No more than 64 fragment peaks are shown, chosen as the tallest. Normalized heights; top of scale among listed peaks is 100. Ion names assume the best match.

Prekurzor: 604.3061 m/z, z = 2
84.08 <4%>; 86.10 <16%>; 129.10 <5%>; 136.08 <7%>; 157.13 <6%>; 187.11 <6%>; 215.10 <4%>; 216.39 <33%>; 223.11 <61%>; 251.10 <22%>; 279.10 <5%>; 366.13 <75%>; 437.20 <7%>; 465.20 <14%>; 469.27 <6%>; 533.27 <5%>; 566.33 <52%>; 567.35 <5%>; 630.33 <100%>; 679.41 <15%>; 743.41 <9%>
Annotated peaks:
m/z 630.33: y6
m/z 366.13: b3
m/z 223.11: a2
m/z 566.33: y6-CH4SO
m/z 251.10: b2
m/z 86.10: imm(L/I)
m/z 679.41: y7-CH4SO
m/z 465.20: b4
m/z 743.41: y7
m/z 437.20: a4
m/z 136.08: imm(Y)
m/z 469.27: y5-CH4SO
m/z 187.11: int. DV-CO
m/z 279.10: int. YD
m/z 533.27: y5
m/z 129.10: y1-H2O
m/z 215.10: int. DV
m/z 84.08: imm(K-NH3)
Leading candidate: SYDVLPPAM[+15.9949]AK (0.99)
Elemental formula: C54H86N12O17S | Precursor mass error: +1.8 ppm | Bonds covered: 5 of 10 | Source protein: 2,3-bisphosphoglycerate-dependent phosphoglycerate mutase (gpmA, P59161) | Location: 116-126 | Protein's organism: Streptococcus mutans | Observed mass: 1206.598 Da | Stretches of unproven order: S1-Y2, P7-K11

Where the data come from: Sample: Streptococcus mutans serotype C. Sample details: material: cytoplasmic membrane; medium: Terleckyj defined medium; genotype: sfp deletion. The digestion used trypsin. Instrument used: Q Exactive HF.